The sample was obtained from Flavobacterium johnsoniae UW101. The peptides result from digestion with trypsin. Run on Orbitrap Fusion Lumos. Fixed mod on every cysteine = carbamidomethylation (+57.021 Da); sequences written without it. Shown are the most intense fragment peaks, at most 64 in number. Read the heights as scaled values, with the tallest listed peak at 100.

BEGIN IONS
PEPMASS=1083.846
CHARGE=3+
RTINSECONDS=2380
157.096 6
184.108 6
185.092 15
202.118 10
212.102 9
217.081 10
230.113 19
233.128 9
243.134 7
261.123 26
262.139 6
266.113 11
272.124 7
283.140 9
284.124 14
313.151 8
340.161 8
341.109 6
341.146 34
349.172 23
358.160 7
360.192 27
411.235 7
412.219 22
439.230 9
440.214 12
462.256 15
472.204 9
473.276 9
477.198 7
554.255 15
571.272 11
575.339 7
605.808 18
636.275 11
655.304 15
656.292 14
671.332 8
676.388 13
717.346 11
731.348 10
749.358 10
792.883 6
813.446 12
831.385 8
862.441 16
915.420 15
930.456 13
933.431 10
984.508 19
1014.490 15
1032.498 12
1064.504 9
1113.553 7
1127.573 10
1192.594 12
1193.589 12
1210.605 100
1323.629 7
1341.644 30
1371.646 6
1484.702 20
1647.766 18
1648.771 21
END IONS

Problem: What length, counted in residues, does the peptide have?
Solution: The peptide has 29 residues.

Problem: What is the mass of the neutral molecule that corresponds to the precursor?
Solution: Using (m/z − 1.00728) × 3, the mass is 3248.516 Da.

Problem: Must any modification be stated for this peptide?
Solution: Yes, it bears methylation on E17.

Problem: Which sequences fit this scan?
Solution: QTAGVDTPYVLEDNVYE[+14.0157]MPEGNHTIISDK [90%]

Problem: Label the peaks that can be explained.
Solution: internal-GV 157.096 | a2 202.118 | b2-H2O 212.102 | internal-DT 217.081 | b2 230.113 | internal-PY-CO 233.128 | internal-LE 243.134 | internal-PY 261.123 | y2 262.139 | internal-GVD 272.124 | b3-H2O 283.140 | b3-NH3 284.124 | b4-H2O 340.161 | b4-NH3 341.146 | y3 349.172 | internal-LED 358.160 | internal-PYV 360.192 | b5-H2O 439.230 | b5-NH3 440.214 | y4 462.256 | internal-LEDN 472.204 | internal-PYVL 473.276 | internal-DTPY 477.198 | b6-H2O 554.255 | y5 575.339 | y11^2+ 605.808 | internal-PEGNHT 636.275 | b7-H2O 655.304 | b7-NH3 656.292 | y12^2+ 671.332 | y6 676.388 | internal-PYVLED 717.346 | y7 813.446 | b9-H2O 915.420 | b9 933.431 | y9 984.508 | b10-H2O 1014.490 | b10 1032.498 | y10 1113.553 | b11-H2O 1127.573 | y11-H2O 1192.594 | y11-NH3 1193.589 | y11 1210.605 | y12-H2O 1323.629 | y12 1341.644 | b13-H2O 1371.646 | y13 1484.702 | y14 1647.766 | y14 13C 1648.771

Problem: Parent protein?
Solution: Hypothetical lipoprotein (Fjoh_0263, A5FNB9), residues 181 to 209.